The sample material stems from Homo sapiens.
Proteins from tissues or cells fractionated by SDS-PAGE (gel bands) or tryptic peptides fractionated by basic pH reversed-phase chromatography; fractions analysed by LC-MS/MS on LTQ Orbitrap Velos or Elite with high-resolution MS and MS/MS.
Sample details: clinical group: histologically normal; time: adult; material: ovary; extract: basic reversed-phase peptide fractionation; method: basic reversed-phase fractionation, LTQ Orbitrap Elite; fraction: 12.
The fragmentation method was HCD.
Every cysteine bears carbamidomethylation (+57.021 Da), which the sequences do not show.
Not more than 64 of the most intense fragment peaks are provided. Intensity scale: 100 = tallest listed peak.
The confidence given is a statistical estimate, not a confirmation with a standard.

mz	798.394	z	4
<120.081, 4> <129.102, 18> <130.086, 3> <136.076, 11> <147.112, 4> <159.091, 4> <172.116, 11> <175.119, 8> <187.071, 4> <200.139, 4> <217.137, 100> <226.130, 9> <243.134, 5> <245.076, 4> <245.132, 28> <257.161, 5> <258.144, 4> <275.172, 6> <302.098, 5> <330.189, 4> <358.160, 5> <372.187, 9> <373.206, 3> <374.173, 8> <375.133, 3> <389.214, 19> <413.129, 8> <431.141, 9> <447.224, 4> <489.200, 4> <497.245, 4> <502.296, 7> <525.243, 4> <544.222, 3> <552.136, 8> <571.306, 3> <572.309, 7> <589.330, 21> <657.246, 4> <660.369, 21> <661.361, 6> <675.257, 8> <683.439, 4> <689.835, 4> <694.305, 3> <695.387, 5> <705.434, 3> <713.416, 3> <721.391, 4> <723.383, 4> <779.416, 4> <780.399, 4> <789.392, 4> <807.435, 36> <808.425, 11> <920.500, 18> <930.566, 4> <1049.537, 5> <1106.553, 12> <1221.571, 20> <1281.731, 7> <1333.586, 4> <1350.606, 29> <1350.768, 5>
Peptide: QLSGPQEAEKYVLHM(ox)IEDGEIFASINQK
Confidence: 90%
Modifications: oxidation on M15 | Molecular formula: C140H220N36O47S | Bonds covered: 7 of 27 | Organism: Homo sapiens | Precursor neutral mass: 3189.547 Da
Peak annotations:
120.081,Imm-F
129.102,y1-H2O
130.086,y1-NH3
136.076,Imm-Y
147.112,y1
257.161,y2-H2O
258.144,y2-NH3
275.172,y2
302.098,internal EDG
358.160,internal IED
372.187,y3-NH3
389.214,y3
431.141,internal EDGE
447.224,internal GEIF
502.296,y4
572.309,y5-NH3
589.330,y5
660.369,y6
807.435,y7